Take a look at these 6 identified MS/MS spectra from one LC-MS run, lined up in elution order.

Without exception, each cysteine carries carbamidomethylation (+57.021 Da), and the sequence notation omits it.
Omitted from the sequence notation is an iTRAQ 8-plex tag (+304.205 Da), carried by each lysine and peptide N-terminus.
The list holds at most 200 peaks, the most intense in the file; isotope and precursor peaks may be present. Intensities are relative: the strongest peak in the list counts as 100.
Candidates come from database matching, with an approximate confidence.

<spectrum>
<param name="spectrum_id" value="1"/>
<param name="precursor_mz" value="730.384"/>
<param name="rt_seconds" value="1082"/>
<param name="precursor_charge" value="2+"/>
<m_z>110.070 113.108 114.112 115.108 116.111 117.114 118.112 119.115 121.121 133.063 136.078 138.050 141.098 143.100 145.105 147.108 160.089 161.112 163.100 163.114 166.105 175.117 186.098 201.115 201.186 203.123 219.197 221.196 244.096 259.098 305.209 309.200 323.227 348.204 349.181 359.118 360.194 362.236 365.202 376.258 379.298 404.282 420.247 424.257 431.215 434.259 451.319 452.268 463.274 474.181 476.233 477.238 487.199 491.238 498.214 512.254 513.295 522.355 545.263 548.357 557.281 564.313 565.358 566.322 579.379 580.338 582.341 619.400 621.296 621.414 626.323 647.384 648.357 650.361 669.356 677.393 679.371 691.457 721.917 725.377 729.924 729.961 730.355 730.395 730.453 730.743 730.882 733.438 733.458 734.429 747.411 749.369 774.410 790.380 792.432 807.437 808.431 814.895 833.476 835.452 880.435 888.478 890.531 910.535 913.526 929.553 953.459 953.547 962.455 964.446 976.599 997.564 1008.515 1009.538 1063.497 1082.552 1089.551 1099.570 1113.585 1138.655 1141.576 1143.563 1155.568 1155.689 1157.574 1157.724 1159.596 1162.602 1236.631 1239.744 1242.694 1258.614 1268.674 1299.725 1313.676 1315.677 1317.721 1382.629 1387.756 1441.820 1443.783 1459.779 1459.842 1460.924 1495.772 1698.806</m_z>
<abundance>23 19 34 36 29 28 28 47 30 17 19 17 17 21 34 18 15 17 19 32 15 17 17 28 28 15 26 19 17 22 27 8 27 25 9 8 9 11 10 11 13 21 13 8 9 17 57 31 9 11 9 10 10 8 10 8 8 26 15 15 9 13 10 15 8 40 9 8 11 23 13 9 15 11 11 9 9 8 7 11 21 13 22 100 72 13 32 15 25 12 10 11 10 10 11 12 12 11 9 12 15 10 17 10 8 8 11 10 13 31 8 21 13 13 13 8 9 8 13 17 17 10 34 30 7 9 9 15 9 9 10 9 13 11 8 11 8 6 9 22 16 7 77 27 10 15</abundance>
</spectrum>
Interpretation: FQPGTLYSSR
Confidence in the match: 90%
Peak annotations: 730.395 (prec²⁺), 119.115 (reporter), 580.338 (b2), 115.108 (reporter), 114.112 (reporter), 121.121 (reporter), 116.111 (reporter), 117.114 (reporter), 118.112 (reporter), 305.209 (tag ion), 136.078 (imm Y), 113.108 (reporter), 175.117 (y1), 880.435 (y8), 1008.515 (y9), 835.452 (b5), 677.393 (b3), 349.181 (y3), 512.254 (y4), 1459.779 (prec)

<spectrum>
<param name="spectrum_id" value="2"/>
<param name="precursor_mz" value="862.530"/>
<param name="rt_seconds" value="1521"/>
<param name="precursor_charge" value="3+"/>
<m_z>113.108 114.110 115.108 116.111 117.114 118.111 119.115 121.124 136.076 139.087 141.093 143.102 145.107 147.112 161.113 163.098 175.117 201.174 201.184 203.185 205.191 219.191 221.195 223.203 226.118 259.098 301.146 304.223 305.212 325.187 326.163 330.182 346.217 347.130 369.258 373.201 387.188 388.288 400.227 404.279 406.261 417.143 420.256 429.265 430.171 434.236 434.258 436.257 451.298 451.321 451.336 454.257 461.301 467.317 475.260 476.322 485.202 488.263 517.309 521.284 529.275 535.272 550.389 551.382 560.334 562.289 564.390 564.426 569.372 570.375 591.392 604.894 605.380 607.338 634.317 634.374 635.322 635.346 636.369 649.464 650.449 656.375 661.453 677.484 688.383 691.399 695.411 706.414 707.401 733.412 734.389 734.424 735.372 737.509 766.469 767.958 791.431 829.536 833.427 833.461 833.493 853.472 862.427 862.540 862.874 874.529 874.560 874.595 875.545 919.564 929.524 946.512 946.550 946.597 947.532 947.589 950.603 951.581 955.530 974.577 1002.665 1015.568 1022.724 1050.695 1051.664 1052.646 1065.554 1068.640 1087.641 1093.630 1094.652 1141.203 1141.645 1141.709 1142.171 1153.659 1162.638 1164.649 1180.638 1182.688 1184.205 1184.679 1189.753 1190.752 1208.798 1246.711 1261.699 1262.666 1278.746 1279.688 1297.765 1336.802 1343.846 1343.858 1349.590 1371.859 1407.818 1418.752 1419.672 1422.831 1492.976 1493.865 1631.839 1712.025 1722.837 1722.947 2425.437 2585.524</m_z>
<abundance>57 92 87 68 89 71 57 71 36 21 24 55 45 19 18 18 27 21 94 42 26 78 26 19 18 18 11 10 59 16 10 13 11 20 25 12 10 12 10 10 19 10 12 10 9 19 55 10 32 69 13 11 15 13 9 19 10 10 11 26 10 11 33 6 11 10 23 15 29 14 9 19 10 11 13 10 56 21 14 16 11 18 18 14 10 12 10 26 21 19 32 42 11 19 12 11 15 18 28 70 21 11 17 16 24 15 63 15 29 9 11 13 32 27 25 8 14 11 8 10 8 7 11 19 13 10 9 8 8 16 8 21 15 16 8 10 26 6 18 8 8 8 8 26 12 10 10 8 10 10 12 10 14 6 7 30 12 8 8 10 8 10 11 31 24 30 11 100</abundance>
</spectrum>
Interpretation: KLTVSAYYTSGEIIK
Confidence in the match: 99%
Peak annotations: 2585.524 (prec), 114.110 (reporter), 117.114 (reporter), 115.108 (reporter), 118.111 (reporter), 451.321 (y1), 116.111 (reporter), 305.212 (tag ion), 113.108 (reporter), 119.115 (reporter), 136.076 (imm Y), 1371.859 (b7), 569.372 (b5²⁺), 1190.752 (b6-H2O), 369.258 (b1²⁺), 564.390 (y2), 476.322 (b3²⁺), 604.894 (b6²⁺), 1050.695 (b4), 737.509 (b1), 677.484 (y3), 1343.846 (a7), 467.317 (b3-H2O²⁺), 946.512 (b12-NH3²⁺), 1208.798 (b6), 767.958 (b8²⁺), 853.472 (b10-NH3²⁺), 517.309 (y7-H2O²⁺)

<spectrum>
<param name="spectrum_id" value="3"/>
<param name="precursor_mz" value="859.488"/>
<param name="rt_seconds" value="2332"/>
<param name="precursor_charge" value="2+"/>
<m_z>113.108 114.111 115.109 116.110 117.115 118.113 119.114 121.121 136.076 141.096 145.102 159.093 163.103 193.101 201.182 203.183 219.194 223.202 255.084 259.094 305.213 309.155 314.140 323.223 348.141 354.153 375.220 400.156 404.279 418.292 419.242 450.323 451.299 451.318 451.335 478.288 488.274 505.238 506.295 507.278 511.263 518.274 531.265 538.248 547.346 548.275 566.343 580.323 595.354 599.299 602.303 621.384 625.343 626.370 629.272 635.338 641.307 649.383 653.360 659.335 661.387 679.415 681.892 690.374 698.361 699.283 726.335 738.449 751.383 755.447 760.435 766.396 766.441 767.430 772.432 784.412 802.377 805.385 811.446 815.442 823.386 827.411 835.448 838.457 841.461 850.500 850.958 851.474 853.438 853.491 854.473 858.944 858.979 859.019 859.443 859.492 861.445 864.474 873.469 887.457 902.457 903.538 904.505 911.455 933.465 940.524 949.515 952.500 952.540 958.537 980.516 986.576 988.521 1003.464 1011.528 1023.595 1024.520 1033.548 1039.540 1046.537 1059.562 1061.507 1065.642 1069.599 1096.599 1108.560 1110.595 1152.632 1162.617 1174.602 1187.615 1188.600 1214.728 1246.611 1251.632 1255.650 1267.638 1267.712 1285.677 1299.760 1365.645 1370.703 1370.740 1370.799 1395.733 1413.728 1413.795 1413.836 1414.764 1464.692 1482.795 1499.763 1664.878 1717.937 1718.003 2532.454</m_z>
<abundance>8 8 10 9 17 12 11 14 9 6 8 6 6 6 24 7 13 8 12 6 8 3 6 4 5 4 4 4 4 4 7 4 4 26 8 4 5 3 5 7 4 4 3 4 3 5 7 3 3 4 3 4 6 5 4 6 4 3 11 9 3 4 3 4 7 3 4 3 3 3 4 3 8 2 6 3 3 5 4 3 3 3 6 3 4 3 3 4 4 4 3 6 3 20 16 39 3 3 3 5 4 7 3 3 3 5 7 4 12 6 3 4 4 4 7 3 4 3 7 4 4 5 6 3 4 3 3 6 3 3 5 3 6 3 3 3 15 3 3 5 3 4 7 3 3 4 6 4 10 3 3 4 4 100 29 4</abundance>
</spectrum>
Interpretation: NSFISWIDK
Confidence in the match: 99%
Peak annotations: 859.492 (prec²⁺), 451.318 (y1), 117.115 (reporter), 1267.638 (b8), 121.121 (reporter), 952.540 (y5), 118.113 (reporter), 119.114 (reporter), 653.360 (b3), 115.109 (reporter), 116.110 (reporter), 114.111 (reporter), 766.441 (b4), 113.108 (reporter), 305.213 (tag ion), 1039.540 (b6), 566.343 (y2), 635.338 (b3-H2O), 1152.632 (b7), 835.448 (b5-H2O), 1065.642 (y6), 159.093 (imm W), 488.274 (b2-H2O), 506.295 (b2), 478.288 (a2), 850.500 (prec-H2O²⁺), 738.449 (a4)

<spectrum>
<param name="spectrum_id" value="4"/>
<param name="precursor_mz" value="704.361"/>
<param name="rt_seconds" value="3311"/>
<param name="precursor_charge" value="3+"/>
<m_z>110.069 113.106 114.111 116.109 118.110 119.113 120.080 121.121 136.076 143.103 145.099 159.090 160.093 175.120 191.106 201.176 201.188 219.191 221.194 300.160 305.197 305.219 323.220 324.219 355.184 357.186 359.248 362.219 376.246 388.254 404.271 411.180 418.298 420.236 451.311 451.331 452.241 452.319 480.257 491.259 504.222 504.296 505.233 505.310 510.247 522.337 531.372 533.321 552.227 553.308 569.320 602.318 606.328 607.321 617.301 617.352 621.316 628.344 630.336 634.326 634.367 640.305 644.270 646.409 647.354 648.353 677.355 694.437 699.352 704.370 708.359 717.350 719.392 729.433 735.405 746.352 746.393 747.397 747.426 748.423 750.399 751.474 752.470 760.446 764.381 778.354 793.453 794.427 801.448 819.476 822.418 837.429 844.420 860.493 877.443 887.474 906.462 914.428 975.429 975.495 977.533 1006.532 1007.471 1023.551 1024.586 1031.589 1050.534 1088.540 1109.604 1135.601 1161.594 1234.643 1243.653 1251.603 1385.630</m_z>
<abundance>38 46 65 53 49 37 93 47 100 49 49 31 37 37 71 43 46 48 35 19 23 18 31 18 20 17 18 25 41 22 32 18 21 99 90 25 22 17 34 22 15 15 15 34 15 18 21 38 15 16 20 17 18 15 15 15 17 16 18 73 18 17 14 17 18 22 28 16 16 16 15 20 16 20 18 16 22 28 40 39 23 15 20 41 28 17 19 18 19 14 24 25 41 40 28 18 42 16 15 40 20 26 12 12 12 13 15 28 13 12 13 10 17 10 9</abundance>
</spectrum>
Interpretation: AEEILYLMQNNEALR
Confidence in the match: 99%
Peak annotations: 136.076 (imm Y), 634.326 (b3), 114.111 (reporter), 116.109 (reporter), 118.110 (reporter), 121.121 (reporter), 113.106 (reporter), 376.246 (b1), 844.420 (y7), 860.493 (b5), 119.113 (reporter), 175.120 (y1), 1088.540 (y9), 606.328 (a3), 602.318 (y5), 704.370 (prec³⁺), 617.301 (y10-H2O²⁺), 1023.551 (b6), 1251.603 (y10)

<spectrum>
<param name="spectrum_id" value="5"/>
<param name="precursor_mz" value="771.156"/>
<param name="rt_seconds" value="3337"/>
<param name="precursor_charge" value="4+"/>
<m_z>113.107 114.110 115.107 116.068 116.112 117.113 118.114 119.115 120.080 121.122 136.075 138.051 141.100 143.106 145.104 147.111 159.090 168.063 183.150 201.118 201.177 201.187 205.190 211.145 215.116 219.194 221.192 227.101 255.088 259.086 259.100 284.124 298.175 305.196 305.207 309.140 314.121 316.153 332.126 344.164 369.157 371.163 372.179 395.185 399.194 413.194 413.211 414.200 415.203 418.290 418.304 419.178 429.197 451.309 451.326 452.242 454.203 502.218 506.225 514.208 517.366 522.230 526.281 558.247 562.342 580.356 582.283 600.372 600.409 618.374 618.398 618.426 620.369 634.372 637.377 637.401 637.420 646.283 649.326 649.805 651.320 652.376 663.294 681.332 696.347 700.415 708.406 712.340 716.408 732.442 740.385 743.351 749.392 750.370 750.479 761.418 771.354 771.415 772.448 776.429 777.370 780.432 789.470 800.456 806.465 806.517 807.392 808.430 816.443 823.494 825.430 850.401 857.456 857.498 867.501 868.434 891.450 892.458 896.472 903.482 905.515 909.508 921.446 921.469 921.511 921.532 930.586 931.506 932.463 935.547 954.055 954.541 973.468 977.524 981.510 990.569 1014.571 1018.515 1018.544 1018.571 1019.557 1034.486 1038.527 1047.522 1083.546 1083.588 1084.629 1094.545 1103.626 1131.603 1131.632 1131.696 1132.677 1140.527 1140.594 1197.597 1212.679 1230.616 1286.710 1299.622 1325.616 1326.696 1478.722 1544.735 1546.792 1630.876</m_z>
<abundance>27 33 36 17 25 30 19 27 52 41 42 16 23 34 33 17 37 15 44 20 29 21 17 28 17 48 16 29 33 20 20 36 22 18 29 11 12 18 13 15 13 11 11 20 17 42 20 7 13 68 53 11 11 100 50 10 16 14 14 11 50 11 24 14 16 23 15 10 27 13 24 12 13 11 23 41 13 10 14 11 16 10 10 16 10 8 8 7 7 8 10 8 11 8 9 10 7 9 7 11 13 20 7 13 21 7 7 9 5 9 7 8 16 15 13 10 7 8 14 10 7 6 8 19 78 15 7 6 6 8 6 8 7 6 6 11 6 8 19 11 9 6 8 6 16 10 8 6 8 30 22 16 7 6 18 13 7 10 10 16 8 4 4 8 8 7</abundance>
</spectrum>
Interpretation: IVTMGDPLPLSDLVDAGPEGYWK
Confidence in the match: 99%
Peak annotations: 921.511 (b6), 418.290 (b1), 451.326 (y1), 517.366 (b2), 136.075 (imm Y), 121.122 (reporter), 637.401 (y2), 159.090 (imm W), 115.107 (reporter), 284.124 (GPE internal), 114.110 (reporter), 117.113 (reporter), 113.107 (reporter), 119.115 (reporter), 600.409 (b3-H2O), 116.112 (reporter), 298.175 (PLS internal), 1131.632 (b8), 806.465 (b5), 1018.544 (b7), 118.114 (reporter), 1140.594 (y7), 857.498 (y4), 620.369 (y2-NH3), 800.456 (y3), 903.482 (b6-H2O), 1083.588 (y6)

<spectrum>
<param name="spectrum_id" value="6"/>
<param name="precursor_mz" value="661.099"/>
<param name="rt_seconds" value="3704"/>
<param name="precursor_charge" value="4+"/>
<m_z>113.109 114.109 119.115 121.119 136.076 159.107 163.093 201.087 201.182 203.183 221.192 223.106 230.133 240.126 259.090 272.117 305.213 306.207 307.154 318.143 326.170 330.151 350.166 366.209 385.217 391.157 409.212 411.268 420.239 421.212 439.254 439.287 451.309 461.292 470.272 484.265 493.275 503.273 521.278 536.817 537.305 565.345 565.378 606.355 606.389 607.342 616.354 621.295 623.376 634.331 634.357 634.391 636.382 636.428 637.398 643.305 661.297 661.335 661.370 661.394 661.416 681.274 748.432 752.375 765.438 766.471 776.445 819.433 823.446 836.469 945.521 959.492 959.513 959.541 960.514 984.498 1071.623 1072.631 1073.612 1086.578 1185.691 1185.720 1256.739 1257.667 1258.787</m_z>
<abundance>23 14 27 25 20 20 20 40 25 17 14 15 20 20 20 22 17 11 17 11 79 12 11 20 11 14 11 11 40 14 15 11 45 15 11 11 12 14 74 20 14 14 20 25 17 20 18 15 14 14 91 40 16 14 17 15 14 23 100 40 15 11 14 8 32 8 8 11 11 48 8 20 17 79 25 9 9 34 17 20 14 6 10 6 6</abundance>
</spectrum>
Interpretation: DTLPIDLLAEAVSYAEANK
Confidence in the match: 99%
Peak annotations: 326.170 (PID internal), 959.541 (b6), 521.278 (b2), 836.469 (y5), 451.309 (y1), 420.239 (b1), 1072.631 (b7), 765.438 (y4), 119.115 (reporter), 121.119 (reporter), 113.109 (reporter), 136.076 (imm Y), 1086.578 (y7), 616.354 (b3-H2O), 305.213 (tag ion), 439.254 (LPID internal), 114.109 (reporter), 623.376 (PIDLLA internal), 503.273 (b2-H2O), 1185.691 (b8), 1256.739 (b9)

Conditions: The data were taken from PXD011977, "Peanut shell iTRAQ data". Sample source (organism): Arachis hypogaea. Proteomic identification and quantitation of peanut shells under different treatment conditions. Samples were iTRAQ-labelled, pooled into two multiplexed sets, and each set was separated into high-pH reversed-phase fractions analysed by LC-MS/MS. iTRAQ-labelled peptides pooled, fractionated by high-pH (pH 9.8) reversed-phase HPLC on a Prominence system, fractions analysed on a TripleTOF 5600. The sample: run type: fraction series; material: shell; extract: high-pH reversed-phase peptide fraction; itraq channels: mixed treatment conditions. Proteins were cut into peptides with trypsin. The mass spectrometer used for acquisition was TripleTOF 5600.